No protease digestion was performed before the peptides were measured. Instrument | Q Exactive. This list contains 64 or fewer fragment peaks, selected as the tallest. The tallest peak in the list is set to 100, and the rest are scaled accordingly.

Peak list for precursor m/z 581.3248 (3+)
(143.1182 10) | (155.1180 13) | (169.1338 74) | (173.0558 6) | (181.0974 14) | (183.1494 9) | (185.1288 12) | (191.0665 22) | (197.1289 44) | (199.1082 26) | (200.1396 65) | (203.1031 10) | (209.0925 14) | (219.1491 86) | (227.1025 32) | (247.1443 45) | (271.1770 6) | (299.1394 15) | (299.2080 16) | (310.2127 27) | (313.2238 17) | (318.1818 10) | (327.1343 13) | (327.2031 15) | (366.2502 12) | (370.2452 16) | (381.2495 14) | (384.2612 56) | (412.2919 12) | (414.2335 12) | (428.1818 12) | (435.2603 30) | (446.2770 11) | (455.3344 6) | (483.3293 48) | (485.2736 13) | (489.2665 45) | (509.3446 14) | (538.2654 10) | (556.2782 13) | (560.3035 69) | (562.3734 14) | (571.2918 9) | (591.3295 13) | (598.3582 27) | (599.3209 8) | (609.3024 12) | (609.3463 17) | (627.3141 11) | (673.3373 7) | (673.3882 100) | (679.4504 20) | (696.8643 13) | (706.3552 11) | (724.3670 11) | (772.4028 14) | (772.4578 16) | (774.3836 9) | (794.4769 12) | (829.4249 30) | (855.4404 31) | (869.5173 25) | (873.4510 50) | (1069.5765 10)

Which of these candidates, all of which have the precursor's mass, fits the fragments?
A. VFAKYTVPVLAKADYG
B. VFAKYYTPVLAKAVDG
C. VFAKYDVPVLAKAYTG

Chosen: B (VFAKYYTPVLAKAVDG). Ion matches (b and y): 4 for A, 14 for B and 5 for C.

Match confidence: 99%
Marked peaks:
mz,ion
191.0665,y2 +DG
489.2665,y5 +KAV
560.3035,y6 +A
673.3882,y7 +L
772.4578,y8 +V
869.5173,y9 +P
435.2603,y9^2
247.1443,b2 +VF
318.1818,b3 +A
446.2770,b4 +K
609.3463,b5 +Y
772.4028,b6 +Y
873.4510,b7 +T
1069.5765,b9 +PV
173.0558,y2-18
591.3295,b5-18
855.4404,b7-18
219.1491,a2
169.1338,int(PV-28)
181.0974,int(TP-18)
185.1288,int(LA)
197.1289,int(PV)
199.1082,int(TP)
200.1396,int(AK)
271.1770,int(AKA)
299.1394,int(YY-28)
299.2080,int(KAV)
310.2127,int(PVL)
313.2238,int(LAK)
327.1343,int(YY)
370.2452,int(AKAV)
381.2495,int(PVLA)
384.2612,int(LAKA)
412.2919,int(VLAK)
414.2335,int(KAVD)
428.1818,int(YYT)
509.3446,int(PVLAK)
556.2782,int(KYYT)